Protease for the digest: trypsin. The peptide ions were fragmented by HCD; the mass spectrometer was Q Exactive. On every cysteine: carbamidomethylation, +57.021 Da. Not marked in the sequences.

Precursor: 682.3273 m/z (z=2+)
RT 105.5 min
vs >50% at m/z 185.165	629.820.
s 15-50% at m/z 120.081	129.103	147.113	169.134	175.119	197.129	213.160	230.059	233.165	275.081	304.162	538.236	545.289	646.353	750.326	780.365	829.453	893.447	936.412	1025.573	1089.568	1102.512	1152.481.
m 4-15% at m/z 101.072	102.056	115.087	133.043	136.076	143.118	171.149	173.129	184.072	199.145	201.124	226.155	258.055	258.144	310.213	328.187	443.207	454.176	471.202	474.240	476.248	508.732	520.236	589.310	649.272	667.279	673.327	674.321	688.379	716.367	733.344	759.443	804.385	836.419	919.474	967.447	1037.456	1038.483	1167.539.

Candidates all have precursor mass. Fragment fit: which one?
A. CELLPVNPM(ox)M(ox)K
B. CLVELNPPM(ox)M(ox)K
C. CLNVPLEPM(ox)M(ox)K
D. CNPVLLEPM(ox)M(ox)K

Choice D, CNPVLLEPM(ox)M(ox)K. Matched b and y ions by option: 2 for A, 2 for B, 4 for C and 9 for D.

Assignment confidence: very strong
Fragment ions:
102.06	imm. E
129.10	y1-H2O
133.04	a1
147.11	y1
258.06	b2-NH3
275.08	b2
310.21	internal-PVL
443.21	a4
454.18	b4-NH3
471.20	b4
474.24	y4-CH4SO
538.24	y4
545.29	y9²⁺
649.27	y5-H2O
667.28	y5
716.37	y6-CH4SO
780.37	y6
829.45	y7-CH4SO
893.45	y7
1025.57	y9-CH4SO
1089.57	y9